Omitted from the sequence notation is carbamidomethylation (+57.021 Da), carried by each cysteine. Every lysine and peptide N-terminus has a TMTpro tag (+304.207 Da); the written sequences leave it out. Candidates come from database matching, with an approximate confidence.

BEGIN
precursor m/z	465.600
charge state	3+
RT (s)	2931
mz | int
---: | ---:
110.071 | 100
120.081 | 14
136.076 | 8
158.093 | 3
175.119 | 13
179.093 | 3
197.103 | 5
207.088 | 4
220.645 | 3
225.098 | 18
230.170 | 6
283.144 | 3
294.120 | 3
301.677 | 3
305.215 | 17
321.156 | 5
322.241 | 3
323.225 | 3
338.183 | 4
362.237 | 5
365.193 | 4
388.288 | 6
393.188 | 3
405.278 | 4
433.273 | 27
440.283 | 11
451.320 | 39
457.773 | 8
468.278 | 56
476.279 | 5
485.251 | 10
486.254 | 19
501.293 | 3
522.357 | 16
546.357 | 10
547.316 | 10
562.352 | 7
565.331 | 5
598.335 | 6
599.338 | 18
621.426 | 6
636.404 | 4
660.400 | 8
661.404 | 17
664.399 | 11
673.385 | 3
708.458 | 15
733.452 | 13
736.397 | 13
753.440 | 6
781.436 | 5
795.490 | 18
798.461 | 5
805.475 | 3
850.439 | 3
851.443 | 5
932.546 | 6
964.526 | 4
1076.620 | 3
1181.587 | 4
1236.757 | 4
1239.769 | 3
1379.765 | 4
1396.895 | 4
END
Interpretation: QINHIFYR (high, 99%)
Chemical formula: C59[13C]7H100N16[15N]2O15
Matched intensity: 36%
Source protein: Serine/threonine-protein phosphatase 2A 56 kDa regulatory subunit (Ppp2r5d, A0A8I6A6K6)
Taxon: Rattus norvegicus
Neutral mass: 1393.778 Da
Residues the ladder does not order: none
Peak labels:
* 175.119 = y1
* 338.183 = y2
* 485.251 = y3
* 598.335 = y4
* 433.273 = b1
* 546.357 = b2
* 660.400 = b3
* 158.093 = y1-NH3
* 321.156 = y2-NH3
* 405.278 = a1
* 365.193 = internal-INH
* 110.071 = immonium H
* 120.081 = immonium F
* 136.076 = immonium Y
* 305.215 = intact tag

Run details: organism=Rattus norvegicus. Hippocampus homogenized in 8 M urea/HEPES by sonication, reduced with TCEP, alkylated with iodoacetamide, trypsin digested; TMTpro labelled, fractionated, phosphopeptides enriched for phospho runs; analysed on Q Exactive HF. The sample was digested using trypsin. Instrument | Q Exactive HF.